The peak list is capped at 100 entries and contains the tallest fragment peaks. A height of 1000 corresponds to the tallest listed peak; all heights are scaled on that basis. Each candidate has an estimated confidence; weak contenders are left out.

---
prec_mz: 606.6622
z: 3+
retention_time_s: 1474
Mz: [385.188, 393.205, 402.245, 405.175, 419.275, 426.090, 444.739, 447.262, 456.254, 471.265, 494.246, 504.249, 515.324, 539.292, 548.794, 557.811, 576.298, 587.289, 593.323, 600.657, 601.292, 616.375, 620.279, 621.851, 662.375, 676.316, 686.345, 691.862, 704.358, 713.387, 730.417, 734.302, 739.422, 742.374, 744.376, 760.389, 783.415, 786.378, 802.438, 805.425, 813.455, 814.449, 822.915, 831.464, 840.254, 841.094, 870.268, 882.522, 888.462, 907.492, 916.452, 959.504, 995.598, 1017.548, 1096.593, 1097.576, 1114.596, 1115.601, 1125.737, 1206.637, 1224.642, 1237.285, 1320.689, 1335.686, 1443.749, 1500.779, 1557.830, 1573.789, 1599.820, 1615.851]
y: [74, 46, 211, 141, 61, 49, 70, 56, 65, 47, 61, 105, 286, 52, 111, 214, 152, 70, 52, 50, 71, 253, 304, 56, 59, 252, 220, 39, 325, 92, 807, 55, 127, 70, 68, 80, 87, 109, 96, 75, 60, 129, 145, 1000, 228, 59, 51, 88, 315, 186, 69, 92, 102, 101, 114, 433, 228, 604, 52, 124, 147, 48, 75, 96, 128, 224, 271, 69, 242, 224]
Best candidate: VTVFEQPWTNTLQVR, secure
PTMs: none | Chemical formula: C83H128N22O24 | Error: +9.7 ppm | Explained intensity: 52% | Cleavages seen: 9 of 14 | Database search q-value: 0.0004 | Protein match: AB hydrolase-1 domain-containing protein (P43SY_003478, A0AAD5LNI1) | Order not fixed by the main ion series: V1-F4, Q13-R15
Peak identities:
y(3): 402.245
y(4): 515.324
y(5): 616.375
y(6): 730.417
y(7): 831.464
y(8): 1017.548
y(9): 1114.596
y(9) 2+: 557.811
y(11) 2+: 686.345
b(4): 447.262
b(5): 576.298
b(6): 704.358
y(6)-NH3: 713.387
y(7)-H2O: 813.455
y(7)-NH3: 814.449
y(9)-H2O: 1096.593
y(9)-NH3: 1097.576
y(9)-H2O 2+: 548.794
y(10)-H2O: 1224.642
y(12)-H2O: 1500.779
y(13)-H2O: 1599.820
precursor-H2O 3+: 600.657
int(PWT): 385.188
int(FEQ): 405.175

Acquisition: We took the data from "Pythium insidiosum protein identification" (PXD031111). The sample material stems from Pythium sp. PV So7. Cell-free culture filtrate from Sabouraud dextrose broth cultures (7 days), concentrated, separated by SDS-PAGE, gel lanes cut and in-gel trypsin digested; nano-LC C18 (45 min gradient), micrOTOF-Q II data-dependent MS/MS; Mascot search against the Pi-S genome. Recorded for this sample: strain: Pi-S; material: cell-free culture filtrate; medium: Sabouraud dextrose broth; time: 7 days; treatment: 37 °C (body temperature). The enzyme used for digestion was trypsin. Source instrument: Bruker Daltonics micrOTOF series.